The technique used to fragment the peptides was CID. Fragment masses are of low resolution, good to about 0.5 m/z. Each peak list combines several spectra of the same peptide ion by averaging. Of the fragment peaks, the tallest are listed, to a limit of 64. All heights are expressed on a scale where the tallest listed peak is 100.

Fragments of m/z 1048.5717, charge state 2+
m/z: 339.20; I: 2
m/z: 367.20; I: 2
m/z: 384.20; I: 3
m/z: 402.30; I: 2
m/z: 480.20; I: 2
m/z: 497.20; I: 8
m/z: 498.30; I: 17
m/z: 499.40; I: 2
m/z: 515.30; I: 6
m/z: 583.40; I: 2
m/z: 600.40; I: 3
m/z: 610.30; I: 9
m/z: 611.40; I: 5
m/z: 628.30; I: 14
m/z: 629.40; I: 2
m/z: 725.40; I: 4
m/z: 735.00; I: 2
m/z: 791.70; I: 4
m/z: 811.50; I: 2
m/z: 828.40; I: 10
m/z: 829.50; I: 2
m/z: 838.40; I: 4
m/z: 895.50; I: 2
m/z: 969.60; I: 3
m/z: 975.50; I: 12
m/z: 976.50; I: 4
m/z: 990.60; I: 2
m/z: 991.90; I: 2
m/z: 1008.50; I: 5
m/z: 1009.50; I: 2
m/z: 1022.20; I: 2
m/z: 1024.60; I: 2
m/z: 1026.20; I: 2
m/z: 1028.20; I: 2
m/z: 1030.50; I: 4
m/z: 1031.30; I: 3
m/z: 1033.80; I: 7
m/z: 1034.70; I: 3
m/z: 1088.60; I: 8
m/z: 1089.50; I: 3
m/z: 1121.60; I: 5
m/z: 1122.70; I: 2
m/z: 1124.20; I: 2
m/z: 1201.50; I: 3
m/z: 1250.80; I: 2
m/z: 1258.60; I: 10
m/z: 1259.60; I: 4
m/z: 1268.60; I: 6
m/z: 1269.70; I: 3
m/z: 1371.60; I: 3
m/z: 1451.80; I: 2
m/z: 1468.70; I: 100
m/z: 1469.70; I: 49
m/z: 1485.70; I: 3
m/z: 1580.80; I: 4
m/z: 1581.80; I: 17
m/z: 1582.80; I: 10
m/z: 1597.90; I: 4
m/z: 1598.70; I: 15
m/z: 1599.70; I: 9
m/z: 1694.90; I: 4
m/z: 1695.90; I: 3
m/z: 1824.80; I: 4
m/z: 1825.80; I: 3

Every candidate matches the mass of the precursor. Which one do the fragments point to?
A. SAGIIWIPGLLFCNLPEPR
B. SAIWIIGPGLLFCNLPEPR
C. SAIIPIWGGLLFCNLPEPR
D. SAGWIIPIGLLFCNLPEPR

D - SAGWIIPIGLLFCNLPEPR. Match counts for b and y ions: 23 for A, 20 for B, 20 for C and 26 for D.

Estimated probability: 0.99
Fragment ions:
| m/z | ion |
|---|---|
| 1468.70 | y13 |
| 1469.70 | y13 M+1 |
| 498.30 | y4 |
| 1581.80 | y14 |
| 1598.70 | b15 |
| 628.30 | b6 |
| 975.50 | y8 |
| 1258.60 | y11 |
| 1582.80 | y14 M+1 |
| 828.40 | y7 |
| 1599.70 | b15 M+1 |
| 610.30 | b6-H2O |
| 497.20 | b5-H2O |
| 1088.60 | y9 |
| 515.30 | b5 |
| 1268.60 | b12 |
| 1008.50 | b10 |
| 1121.60 | b11 |
| 1824.80 | b17 |
| 1259.60 | y11 M+1 |
| 976.50 | y8 M+1 |
| 1694.90 | y15 |
| 838.40 | b8 |
| 1580.80 | b15-H2O |
| 1089.50 | y9 M+1 |
| 1201.50 | y10 |
| 1825.80 | b17 M+1 |
| 600.40 | a6 |
| 1485.70 | b14 |
| 969.60 | y17(2+) |
| 1269.70 | b12 M+1 |
| 480.20 | y4-H2O |
| 499.40 | y4 M+1 |
| 829.50 | y7 M+1 |
| 629.40 | b6 M+1 |
| 1122.70 | b11 M+1 |
| 735.00 | y13(2+) |
| 895.50 | b9 |
| 1009.50 | b10 M+1 |
| 990.60 | b10-H2O |
| 1250.80 | b12-H2O |